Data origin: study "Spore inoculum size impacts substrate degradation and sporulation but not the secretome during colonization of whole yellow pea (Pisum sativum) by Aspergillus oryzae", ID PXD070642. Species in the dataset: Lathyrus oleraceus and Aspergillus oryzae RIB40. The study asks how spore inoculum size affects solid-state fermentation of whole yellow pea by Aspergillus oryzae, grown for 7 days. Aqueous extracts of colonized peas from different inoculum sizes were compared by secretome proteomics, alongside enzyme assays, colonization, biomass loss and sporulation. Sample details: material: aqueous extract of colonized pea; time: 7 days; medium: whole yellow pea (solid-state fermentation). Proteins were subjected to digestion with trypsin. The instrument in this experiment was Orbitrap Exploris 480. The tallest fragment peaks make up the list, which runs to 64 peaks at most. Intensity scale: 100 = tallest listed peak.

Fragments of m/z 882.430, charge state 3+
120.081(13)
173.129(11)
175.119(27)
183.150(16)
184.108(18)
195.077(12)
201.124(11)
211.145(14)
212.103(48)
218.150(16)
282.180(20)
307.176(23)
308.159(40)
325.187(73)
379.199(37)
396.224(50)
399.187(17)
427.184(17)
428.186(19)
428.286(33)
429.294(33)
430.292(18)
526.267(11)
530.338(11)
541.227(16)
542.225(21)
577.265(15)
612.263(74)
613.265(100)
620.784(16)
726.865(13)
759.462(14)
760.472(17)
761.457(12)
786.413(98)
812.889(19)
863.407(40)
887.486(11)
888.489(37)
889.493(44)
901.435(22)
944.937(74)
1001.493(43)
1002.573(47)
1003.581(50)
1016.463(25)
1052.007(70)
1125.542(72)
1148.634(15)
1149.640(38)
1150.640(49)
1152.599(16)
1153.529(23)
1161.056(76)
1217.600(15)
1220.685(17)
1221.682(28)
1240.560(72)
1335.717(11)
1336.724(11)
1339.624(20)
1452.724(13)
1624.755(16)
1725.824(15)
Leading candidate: NPLAFTLYTGDLVSHDDPATQVDR - almost certain
Modifications: none
Chemical formula: C116H177N31O40
Calculated monoisotopic mass: 2644.2769 Da
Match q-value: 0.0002
Protein: Sphingomyelin phosphodiesterase (AO090701000789, Q2U7L7)
Position in protein: 310-333
Order not fixed by the main ion series: N1-P2, G10-D11, P18-D23
Peak labels: Imm-F at 120.08, y1 at 175.12, int PL-CO at 183.15, a2 at 184.11, b2-NH3 at 195.08, int PL at 211.15, b2 at 212.10, int PLA at 282.18, b3-H2O at 307.18, b3-NH3 at 308.16, b3 at 325.19, b4-NH3 at 379.20, b4 at 396.22, b5-NH3 at 526.27, y10++ at 577.27, y11-NH3++ at 612.26, y11++ at 620.78, y13++ at 726.87, y7 at 786.41, y15++ at 812.89, y16++ at 863.41, y8 at 901.44, y17++ at 944.94, y18++ at 1001.49, y9 at 1016.46, y19++ at 1052.01, y20++ at 1125.54, y10 at 1153.53, y21++ at 1161.06, y22++ at 1217.60, y11 at 1240.56, y12 at 1339.62, y13 at 1452.72, y15 at 1624.76, y16 at 1725.82